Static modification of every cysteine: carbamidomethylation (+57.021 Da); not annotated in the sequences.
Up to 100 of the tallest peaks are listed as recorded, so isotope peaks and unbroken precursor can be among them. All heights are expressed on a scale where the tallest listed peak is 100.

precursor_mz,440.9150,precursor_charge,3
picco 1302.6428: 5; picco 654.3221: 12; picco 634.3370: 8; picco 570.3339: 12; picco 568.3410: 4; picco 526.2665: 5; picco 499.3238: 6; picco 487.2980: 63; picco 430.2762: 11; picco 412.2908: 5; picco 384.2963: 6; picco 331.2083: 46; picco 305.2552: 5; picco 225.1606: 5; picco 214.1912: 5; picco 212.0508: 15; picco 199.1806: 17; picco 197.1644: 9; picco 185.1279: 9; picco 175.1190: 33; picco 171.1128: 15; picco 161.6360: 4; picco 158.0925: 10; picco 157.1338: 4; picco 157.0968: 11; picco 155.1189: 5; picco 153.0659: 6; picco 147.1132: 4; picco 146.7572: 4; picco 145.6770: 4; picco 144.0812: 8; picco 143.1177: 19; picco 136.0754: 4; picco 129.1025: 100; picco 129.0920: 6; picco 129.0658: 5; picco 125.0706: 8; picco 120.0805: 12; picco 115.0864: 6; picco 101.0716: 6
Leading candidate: KIAVSSTM(ox)GVGVR
Match probability: 0.99
PTMs: oxidation on M8 | Calculated mass: 1319.7231 Da | Intensity explained: 41% | Cleavages seen: 7 of 12 | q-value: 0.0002 | Species: Cupriavidus necator | Neutral mass: 1319.723 Da | Order not shown by the fragments: K1-V4, S6-T7, G11-V12
Fragment annotation: 158.0925 -> y(1)-NH3; 175.1190 -> y(1); 214.1912 -> a(2); 225.1606 -> b(2)-NH3; 331.2083 -> y(3); 384.2963 -> a(4); 412.2908 -> b(4); 430.2762 -> y(4); 487.2980 -> y(5); 499.3238 -> b(5); 568.3410 -> b(6)-H2O; 570.3339 -> y(6)-CH4SO; 634.3370 -> y(6)

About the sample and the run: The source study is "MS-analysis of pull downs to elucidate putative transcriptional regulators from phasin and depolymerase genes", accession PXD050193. The sample was taken from Cupriavidus necator H16. Sample conditions: strain: Re2058/pCB113 (derived from H16); material: promoter pull-down eluate from crude protein extract; medium: mineral salts medium with canola oil and urea; treatment: promoter DNA pull-down. Protease: trypsin. These spectra were measured on Q Exactive HF. Fragment m/z values are singly charged equivalents where a charge could be assigned, and as recorded otherwise.